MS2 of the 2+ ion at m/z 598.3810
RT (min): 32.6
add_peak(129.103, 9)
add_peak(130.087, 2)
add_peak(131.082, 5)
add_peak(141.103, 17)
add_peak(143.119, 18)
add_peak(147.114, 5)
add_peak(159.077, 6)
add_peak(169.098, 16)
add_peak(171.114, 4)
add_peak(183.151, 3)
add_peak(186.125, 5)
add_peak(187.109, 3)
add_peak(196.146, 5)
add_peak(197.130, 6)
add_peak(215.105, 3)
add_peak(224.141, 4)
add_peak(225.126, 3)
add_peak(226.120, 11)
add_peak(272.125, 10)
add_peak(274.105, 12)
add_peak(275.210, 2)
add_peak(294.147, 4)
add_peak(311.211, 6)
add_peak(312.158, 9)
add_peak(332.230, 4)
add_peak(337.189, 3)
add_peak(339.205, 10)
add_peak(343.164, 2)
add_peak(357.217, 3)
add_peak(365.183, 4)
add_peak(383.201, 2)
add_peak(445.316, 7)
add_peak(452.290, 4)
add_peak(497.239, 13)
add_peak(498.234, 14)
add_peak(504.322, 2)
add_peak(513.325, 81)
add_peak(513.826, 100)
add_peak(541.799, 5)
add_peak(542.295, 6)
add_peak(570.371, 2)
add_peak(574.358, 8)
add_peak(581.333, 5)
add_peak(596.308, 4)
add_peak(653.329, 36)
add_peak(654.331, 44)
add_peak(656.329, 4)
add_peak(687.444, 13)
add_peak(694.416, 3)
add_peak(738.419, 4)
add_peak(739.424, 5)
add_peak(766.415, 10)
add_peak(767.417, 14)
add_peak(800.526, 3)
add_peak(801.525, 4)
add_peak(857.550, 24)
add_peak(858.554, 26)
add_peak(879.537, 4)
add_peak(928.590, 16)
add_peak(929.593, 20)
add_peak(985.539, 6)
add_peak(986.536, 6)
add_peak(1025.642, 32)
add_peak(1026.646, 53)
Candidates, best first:
* GIPAGLIELGKK, probability 0.99
Modified residues: none
Share of listed intensity explained: 51%
Bonds covered: 10 of 11
Protein: L-threonine dehydrogenase (C3Y92_00550, A0A4P6HFU0)
Observed mass: 1194.747 Da
Peptide ends: one end was not made by the enzyme
Stretches of unproven order: G1-I2
Annotated peaks: 129.103 = y1-H2O; 130.087 = y1-NH3; 143.119 = a2; 147.114 = y1; 171.114 = b2; 226.120 = int PAG; 275.210 = y2; 311.211 = a4; 332.230 = y3; 339.205 = b4; 445.316 = y4; 452.290 = int PAGLI; 504.322 = y10-H2O++; 513.325 = y10++; 513.826 = y10++ M+1; 574.358 = y5; 581.333 = int PAGLIE; 687.444 = y6; 800.526 = y7; 857.550 = y8; 858.554 = y8 M+1; 928.590 = y9; 1025.642 = y10

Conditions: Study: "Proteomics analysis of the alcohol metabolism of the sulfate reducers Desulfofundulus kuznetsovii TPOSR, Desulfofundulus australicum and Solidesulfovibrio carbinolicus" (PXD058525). Sample details: material: cells; genotype: wild type; treatment: electron donor: ethanol; dose: 20 mM; medium: sulfate basal medium with cobalt and vitamin B12; time: mid-exponential phase. The proteins had been digested by trypsin. Data were collected with HCD fragmentation on Orbitrap Exploris 480.